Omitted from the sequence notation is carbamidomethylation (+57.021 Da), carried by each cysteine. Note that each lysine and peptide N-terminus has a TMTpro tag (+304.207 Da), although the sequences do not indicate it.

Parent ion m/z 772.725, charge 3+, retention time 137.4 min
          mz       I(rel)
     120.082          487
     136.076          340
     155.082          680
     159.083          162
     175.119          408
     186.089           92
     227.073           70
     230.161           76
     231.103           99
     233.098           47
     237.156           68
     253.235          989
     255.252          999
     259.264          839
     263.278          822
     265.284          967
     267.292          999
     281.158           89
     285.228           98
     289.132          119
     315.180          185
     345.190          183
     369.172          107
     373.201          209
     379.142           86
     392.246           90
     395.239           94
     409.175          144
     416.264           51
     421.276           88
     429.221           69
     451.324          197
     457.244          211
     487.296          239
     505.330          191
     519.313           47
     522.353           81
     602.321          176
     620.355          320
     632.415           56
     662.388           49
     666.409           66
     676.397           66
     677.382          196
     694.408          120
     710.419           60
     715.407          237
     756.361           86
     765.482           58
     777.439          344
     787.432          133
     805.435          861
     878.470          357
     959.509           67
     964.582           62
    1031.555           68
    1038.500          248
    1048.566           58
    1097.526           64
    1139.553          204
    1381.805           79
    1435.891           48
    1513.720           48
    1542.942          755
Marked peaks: {"y_1 +R": 175.119, "y_4 +GLA": 416.264, "y_5 +A": 487.296, "y_6 +D": 602.321, "y_7 +L": 715.407, "y_8 +Y": 878.470, "y_9 +C": 1038.500, "y_10 +T": 1139.553, "y_14^2": 756.361, "b_1 +S": 392.246, "b_2 +I": 505.330, "b_3 +D": 620.355, "b_4 +G": 677.382, "b_5 +Q": 805.435, "b_7 +PG": 959.509, "b_5-H2O": 787.432, "a_5": 777.439, "Imm-F": 120.082, "Imm-Y": 136.076}
Peptide: SIDGQPGAFTCYLDAGLAR [0.99]
Formula: C95[13C]7H159N25[15N]2O32S | Monoisotopic mass: 2315.1541 Da | Intensity explained: 32% | Backbone bonds with an ion: 14 of 18 | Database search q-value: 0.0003 | Observed mass: 2315.153 Da | Termini: one end was not made by the enzyme

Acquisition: Organism: Cricetulus griseus. Conditions of this sample: run type: fraction series; strain: CHO-K1 GS; material: cells; extract: tryptic peptides, high pH reversed-phase fraction; fraction: fraction 3. Proteolysis: trypsin. Data acquired on timsTOF Pro.